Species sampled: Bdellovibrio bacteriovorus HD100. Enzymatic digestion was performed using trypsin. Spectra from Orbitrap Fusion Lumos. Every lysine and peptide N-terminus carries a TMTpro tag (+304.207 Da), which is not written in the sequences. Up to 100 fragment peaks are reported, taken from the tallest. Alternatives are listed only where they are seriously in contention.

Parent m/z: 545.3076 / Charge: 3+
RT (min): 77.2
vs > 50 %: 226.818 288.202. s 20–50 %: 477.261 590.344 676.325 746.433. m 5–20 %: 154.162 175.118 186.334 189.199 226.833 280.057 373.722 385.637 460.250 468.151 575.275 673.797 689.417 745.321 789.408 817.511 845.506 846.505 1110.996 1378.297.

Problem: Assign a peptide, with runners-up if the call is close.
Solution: GDLVGVITDGDIR, probability 99%

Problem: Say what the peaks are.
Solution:
175.118: y1
288.202: y2
460.250: y4
477.261: b2
575.275: y5
590.344: b3
676.325: y6
689.417: b4
746.433: b5
789.408: y7
817.511: a6
845.506: b6